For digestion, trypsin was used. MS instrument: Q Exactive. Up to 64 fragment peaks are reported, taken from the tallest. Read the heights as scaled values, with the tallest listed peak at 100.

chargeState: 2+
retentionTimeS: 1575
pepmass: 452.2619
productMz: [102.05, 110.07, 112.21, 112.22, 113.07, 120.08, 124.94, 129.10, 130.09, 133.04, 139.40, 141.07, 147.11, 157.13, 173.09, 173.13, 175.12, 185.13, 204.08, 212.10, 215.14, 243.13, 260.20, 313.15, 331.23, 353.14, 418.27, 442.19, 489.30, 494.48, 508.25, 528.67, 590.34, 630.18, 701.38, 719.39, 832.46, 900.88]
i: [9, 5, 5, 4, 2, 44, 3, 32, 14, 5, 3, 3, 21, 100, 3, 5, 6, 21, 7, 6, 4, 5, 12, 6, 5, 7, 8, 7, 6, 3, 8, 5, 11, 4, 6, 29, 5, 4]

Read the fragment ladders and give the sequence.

Precursor record: m/z 452.2619 | charge 2+ | neutral mass 902.509 Da.

y ladder, starting at 19.018 for water plus a proton, read from the C-terminus:
y1 147.11: +128.09 = K
y2 260.20: +113.09 = L/I
y3 331.23: +71.03 = A
y4 418.27: +87.04 = S
y5 489.30: +71.03 = A
y6 590.34: +101.04 = T
y7 719.39: +129.05 = E
y8 832.46: +113.07 = L/I
Final y -> MH+: 71.06 = A

The peptide matched here is ALETASALK; its mass is calculated as 902.507 Da. The ladders do not distinguish L from I.

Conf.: 99%
Annotated peaks:
  102.05 Imm-E
  129.10 y1-H2O
  130.09 y1-NH3
  147.11 y1
  157.13 a2
  173.09 int(TA)
  185.13 b2
  215.14 int(LE-CO)
  243.13 int(LE)
  260.20 y2
  331.23 y3
  418.27 y4
  489.30 y5
  590.34 y6
  701.38 y7-H2O
  719.39 y7
  832.46 y8